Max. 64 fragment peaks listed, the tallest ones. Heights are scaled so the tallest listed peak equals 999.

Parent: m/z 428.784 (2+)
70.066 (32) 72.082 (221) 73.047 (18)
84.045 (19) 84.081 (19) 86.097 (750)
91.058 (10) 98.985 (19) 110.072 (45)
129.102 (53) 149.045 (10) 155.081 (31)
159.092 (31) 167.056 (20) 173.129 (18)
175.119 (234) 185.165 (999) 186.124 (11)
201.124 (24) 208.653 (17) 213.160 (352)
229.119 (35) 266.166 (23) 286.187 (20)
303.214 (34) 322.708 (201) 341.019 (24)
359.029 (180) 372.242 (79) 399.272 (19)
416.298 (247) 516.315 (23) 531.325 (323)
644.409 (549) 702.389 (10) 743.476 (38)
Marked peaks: 175.119: y1 +R, 303.214: y2 +K, 416.298: y3 +L, 531.325: y4 +D, 266.166: y4^2, 644.409: y5 +I, 322.708: y5^2, 743.476: y6 +V, 372.242: y6^2, 213.160: b2 +LV, 286.187: y2-17, 399.272: y3-17, 185.165: a2, 201.124: ID-28 internal, 229.119: ID internal, 72.082: imm. V, 84.081: imm. K-17, 86.097: imm. L/I
Plausible peptides: {"LVIDLKR": "near certain"}
PTMs: none
Chemical formula: C39H73N11O10
Calculated monoisotopic mass: 855.5542 Da
Share of listed intensity explained: 88%
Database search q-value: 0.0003
Source protein: DNA gyrase subunit A (gyrA, Q0RUP1)
Taxon: Frankia alni
Residues the ladder does not order: none

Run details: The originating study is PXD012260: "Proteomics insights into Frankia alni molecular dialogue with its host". The sample originates from Frankia alni ACN14a. Conditions of this sample: strain: ACN14a. Protease used: trypsin. Instrument for these spectra: Q Exactive.